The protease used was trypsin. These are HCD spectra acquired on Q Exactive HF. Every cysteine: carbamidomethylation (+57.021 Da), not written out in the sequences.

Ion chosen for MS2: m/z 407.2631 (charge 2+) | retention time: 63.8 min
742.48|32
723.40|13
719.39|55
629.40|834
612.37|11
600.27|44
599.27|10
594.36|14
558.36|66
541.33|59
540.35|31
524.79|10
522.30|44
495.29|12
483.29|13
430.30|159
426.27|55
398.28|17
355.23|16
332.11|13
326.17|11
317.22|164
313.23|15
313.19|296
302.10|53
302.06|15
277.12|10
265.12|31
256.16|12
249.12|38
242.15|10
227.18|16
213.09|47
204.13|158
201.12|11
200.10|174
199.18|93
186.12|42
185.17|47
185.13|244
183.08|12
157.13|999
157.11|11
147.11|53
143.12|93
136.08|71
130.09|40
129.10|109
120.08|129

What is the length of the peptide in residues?
The peptide has 8 residues.

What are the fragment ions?
157.13 -> a2, 629.40 -> y6, 313.19 -> int. IAQ, 185.13 -> b2, 200.10 -> int. AQ, 317.22 -> y3, 430.30 -> y4, 204.13 -> y2, 129.10 -> y1-H2O, 199.18 -> int. LL-CO, 558.36 -> y5, 541.33 -> y5-NH3, 426.27 -> int. IAQL, 147.11 -> y1, 186.12 -> y2-H2O, 130.09 -> y1-NH3, 742.48 -> y7, 355.23 -> int. QLL, 227.18 -> int. LL, 256.16 -> b3, 612.37 -> y6-NH3, 242.15 -> int. QL

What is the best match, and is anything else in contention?
AIAQLLGK (0.99)

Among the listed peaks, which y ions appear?
y1, y2, y3, y4, y5, y6 and y7.

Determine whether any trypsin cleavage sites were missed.
There are none.